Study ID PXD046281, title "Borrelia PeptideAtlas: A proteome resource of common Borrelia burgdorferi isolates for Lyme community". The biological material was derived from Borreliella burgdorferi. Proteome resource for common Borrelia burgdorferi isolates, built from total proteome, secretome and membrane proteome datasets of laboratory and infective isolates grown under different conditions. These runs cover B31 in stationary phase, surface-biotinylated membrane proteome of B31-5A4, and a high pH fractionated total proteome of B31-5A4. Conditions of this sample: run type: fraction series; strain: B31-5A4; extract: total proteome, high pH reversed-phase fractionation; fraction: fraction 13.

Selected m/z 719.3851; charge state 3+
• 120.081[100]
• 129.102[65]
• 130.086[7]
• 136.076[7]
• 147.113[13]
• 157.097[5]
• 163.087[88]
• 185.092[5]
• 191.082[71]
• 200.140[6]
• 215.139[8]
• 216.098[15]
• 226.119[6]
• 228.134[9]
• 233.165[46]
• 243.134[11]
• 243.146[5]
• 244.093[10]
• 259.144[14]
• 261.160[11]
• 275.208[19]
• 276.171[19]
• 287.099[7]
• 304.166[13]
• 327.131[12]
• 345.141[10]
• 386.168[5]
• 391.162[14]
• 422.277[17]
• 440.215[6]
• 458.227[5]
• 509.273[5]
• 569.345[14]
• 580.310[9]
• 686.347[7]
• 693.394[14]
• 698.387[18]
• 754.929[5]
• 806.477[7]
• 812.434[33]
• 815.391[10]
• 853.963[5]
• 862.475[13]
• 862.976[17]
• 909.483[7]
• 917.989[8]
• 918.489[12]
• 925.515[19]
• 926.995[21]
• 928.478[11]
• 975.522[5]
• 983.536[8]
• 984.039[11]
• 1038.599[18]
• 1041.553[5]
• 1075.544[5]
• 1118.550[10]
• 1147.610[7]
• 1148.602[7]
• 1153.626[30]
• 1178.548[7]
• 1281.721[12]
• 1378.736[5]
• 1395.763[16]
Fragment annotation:
| m/z | ion |
|---|---|
| 147.113 | y1 +K |
| 275.208 | y2 +K |
| 422.277 | y3 +F |
| 569.345 | y4 +F |
| 698.387 | y5 +E |
| 812.434 | y6 +N |
| 925.515 | y7 +I |
| 1038.599 | y8 +L |
| 1153.626 | y9 +D |
| 1281.721 | y10 +K |
| 1395.763 | y11 +N |
| 754.929 | y12 2+ +L |
| 862.475 | y14 2+ +TN |
| 926.995 | y15 2+ +E |
| 983.536 | y16 2+ +I |
| 129.102 | y1-H2O |
| 130.086 | y1-NH3 |
| 1378.736 | y11-NH3 |
| 853.963 | y14-NH3 2+ |
| 917.989 | y15-H2O 2+ |
| 918.489 | y15-NH3 2+ |
| 327.131 | internal-ETN-H2O |
| 345.141 | internal-ETN |
| 391.162 | internal-NEF |
| 458.227 | internal-IETN |
| 120.081 | immonium F |
| 862.976 | y14 2+ isotope |
| 984.039 | y16 2+ isotope |
What it could be:
1. [+42.0106]-FIETNLNKDLINEFFKK with an M+1 precursor, highly likely, 90%
PTMs: acetylation on the N-terminus | Monoisotopic mass: 2154.1361 Da | Share of listed intensity explained: 52% | Bond coverage: 15 of 16